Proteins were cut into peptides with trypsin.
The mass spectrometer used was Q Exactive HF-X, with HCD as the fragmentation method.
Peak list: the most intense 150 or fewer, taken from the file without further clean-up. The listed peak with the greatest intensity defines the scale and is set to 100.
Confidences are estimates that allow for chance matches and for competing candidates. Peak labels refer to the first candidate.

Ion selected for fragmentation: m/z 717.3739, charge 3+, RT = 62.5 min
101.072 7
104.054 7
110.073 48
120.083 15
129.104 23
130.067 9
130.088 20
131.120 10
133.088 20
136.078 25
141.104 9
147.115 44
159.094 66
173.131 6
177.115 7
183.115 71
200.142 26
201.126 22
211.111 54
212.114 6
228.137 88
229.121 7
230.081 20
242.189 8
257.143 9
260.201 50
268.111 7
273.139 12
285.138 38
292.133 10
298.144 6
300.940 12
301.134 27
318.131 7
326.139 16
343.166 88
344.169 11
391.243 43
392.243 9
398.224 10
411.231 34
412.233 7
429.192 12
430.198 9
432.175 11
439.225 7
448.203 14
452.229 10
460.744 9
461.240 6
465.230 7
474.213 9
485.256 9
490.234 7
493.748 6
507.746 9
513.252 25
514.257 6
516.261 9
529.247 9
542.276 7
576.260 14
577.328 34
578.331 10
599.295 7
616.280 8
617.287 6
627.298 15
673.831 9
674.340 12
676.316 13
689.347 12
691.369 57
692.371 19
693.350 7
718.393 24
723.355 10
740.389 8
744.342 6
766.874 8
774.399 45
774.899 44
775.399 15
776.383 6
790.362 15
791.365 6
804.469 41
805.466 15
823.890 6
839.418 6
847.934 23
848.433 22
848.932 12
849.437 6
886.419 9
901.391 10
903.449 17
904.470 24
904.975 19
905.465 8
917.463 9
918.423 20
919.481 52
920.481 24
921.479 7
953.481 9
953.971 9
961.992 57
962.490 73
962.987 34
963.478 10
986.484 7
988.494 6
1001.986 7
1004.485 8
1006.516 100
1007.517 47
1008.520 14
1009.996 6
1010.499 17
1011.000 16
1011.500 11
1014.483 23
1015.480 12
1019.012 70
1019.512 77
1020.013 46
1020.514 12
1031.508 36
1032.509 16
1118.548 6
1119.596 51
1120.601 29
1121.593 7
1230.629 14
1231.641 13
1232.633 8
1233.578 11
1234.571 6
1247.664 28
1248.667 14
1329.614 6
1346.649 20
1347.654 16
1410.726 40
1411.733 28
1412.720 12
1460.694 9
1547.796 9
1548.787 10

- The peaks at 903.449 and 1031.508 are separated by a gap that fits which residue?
  Gap: 128.059 | Match: glutamine (Q) | Residue mass: 128.059

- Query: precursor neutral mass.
  The m/z less the proton mass (1.00728), all multiplied by 3, is 2149.100 Da.

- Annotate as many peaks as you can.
  m/z 147.115: y1+ +K
m/z 260.201: y2+ +L
m/z 391.243: y3+ +M
m/z 577.328: y4+ +W
m/z 691.369: y5+ +N
m/z 919.481: y7+ +DI
m/z 1006.516: y8+ +S
m/z 1119.596: y9+ +L
m/z 1247.664: y10+ +Q
m/z 1410.726: y11+ +Y
m/z 1547.796: y12+ +H
m/z 774.399: y12++
m/z 847.934: y13++ +F
m/z 904.470: y14++ +L
m/z 961.992: y15++ +D
m/z 1019.012: y16++ +N
m/z 228.137: b2+ +LN
m/z 343.166: b3+ +D
m/z 740.389: b6+ +LFH
m/z 903.449: b7+ +Y
m/z 452.229: b7++
m/z 1031.508: b8+ +Q
m/z 516.261: b8++
m/z 1346.649: b11+ +LSD
m/z 673.831: b11++
m/z 129.104: y1-H2O+
m/z 130.088: y1-NH3+
m/z 242.189: y2-H2O+
m/z 674.340: y5-NH3+
m/z 1230.629: y10-NH3+
m/z 839.418: y13-NH3++
m/z 953.481: y15-NH3++
m/z 1010.499: y16-NH3++
m/z 211.111: b2-NH3+
m/z 326.139: b3-NH3+
m/z 439.225: b4-NH3+
m/z 723.355: b6-NH3+
m/z 886.419: b7-NH3+
m/z 1014.483: b8-NH3+
m/z 507.746: b8-NH3++
m/z 200.142: a2+
m/z 173.131: int. LS-CO
m/z 183.115: int. LS-H2O
m/z 201.126: int. LS
m/z 229.121: int. DL
m/z 230.081: int. ND
m/z 257.143: int. FH-CO
m/z 273.139: int. HY-CO
m/z 285.138: int. FH
m/z 292.133: int. YQ
m/z 301.134: int. HY
m/z 318.131: int. WM
m/z 398.224: int. LFH
m/z 429.192: int. HYQ
m/z 430.198: int. SDIN
m/z 432.175: int. NWM
m/z 448.203: int. FHY
m/z 490.234: int. NDLF
m/z 513.252: int. DLFH
m/z 529.247: int. DINW
m/z 542.276: int. HYQL
m/z 576.260: int. FHYQ
m/z 101.072: imm. Q
m/z 104.054: imm. M
m/z 110.073: imm. H
m/z 120.083: imm. F
m/z 136.078: imm. Y
m/z 159.094: imm. W
m/z 212.114: b2-NH3+ isotope
m/z 344.169: b3+ isotope
m/z 392.243: y3+ isotope
m/z 514.257: int. DLFH isotope
m/z 578.331: y4+ isotope
m/z 692.371: y5+ isotope
m/z 774.899: y12++ isotope
m/z 775.399: y12++ 2nd isotope
m/z 848.433: y13++ isotope
m/z 848.932: y13++ 2nd isotope
m/z 849.437: y13++ 3rd isotope
m/z 904.975: y14++ isotope
m/z 920.481: y7+ isotope
m/z 921.479: y7+ 2nd isotope
m/z 962.490: y15++ isotope
m/z 962.987: y15++ 2nd isotope
m/z 1007.517: y8+ isotope
m/z 1008.520: y8+ 2nd isotope
m/z 1011.000: y16-NH3++ isotope
m/z 1011.500: y16-NH3++ 2nd isotope
m/z 1015.480: b8-NH3+ isotope
m/z 1019.512: y16++ isotope
m/z 1020.013: y16++ 2nd isotope
m/z 1020.514: y16++ 3rd isotope
m/z 1032.509: b8+ isotope
m/z 1120.601: y9+ isotope
m/z 1231.641: y10-NH3+ isotope
m/z 1248.667: y10+ isotope
m/z 1347.654: b11+ isotope
m/z 1411.733: y11+ isotope
m/z 1548.787: y12+ isotope

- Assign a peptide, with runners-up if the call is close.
  1. LNDLFHYQLSDINWMLK | 0.99